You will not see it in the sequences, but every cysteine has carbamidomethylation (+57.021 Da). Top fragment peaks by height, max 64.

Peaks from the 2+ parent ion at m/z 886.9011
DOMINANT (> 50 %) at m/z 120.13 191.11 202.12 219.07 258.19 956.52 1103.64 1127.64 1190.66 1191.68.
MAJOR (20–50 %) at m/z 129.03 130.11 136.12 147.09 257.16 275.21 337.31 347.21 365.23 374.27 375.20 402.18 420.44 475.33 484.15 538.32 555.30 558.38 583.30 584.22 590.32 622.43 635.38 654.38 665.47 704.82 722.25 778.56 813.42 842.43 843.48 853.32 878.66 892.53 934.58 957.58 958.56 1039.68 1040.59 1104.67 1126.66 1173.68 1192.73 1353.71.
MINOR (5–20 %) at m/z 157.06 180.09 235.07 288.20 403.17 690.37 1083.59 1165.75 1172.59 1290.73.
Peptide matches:
  AFSNYSFNGYM[Oxidation]TVQK | very strong
PTMs: oxidation on M11 | Elemental formula: C80H113N19O25S | Theoretical neutral mass: 1771.7876 Da | Error: +0.0 ppm | Intensity explained: 50% | Bonds covered: 11 of 14 | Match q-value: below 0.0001 | From protein: Uncharacterized protein (TGME49_209200, S8GUR6) | Organism: Toxoplasma gondii | Order taken from the database: A1-F2, S3-N4, G9-Y10
Explained peaks:
- immonium F, 120.13
- y1-NH3, 130.11
- immonium Y, 136.12
- y1, 147.09
- a2, 191.11
- b2, 219.07
- y2-H2O, 257.16
- y2-NH3, 258.19
- y2, 275.21
- b3-H2O, 288.20
- y3, 374.27
- b4-H2O, 402.18
- y4, 475.33
- a5, 555.30
- b5, 583.30
- y5, 622.43
- y7, 842.43
- y7 isotope, 843.48
- y8, 956.52
- y8 isotope, 957.58
- y9, 1103.64
- y9 isotope, 1104.67
- y10-H2O, 1172.59
- y10, 1190.66
- y11, 1353.71

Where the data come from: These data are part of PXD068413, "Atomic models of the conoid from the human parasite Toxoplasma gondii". The biological material was derived from Toxoplasma gondii. Digestion of the proteins employed trypsin. Note that the instrument was Orbitrap Eclipse. Fragment masses are of low resolution, good to about 0.5 m/z.